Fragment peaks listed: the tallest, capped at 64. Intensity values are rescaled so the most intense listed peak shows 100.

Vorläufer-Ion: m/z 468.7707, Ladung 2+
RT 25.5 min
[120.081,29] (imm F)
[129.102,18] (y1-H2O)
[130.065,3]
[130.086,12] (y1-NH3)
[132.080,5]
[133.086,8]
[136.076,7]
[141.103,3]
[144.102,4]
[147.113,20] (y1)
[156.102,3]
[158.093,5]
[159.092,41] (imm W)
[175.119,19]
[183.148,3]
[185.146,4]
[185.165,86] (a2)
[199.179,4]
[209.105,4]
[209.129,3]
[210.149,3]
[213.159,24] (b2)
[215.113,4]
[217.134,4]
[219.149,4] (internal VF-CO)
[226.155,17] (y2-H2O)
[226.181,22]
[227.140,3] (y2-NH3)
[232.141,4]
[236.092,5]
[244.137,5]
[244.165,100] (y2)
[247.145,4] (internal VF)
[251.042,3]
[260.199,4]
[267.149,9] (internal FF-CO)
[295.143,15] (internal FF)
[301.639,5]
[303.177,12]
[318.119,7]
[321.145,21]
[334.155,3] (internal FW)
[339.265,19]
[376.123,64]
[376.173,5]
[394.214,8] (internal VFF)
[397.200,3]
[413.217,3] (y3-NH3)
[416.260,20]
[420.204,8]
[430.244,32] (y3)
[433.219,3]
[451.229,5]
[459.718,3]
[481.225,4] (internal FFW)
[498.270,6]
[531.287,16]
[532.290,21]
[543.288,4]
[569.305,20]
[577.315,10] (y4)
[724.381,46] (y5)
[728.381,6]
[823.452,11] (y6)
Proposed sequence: IVFFWPK
Match confidence: firm, 99%
Molecular formula: C51H69N9O8
Error: -0.1 ppm
Matched intensity: 57%
Backbone bonds with an ion: 6 of 6
Measured neutral mass: 935.527 Da
Residues the ladder does not order: none

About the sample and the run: Digested with trypsin. How were the spectra acquired? On Q Exactive HF, using HCD.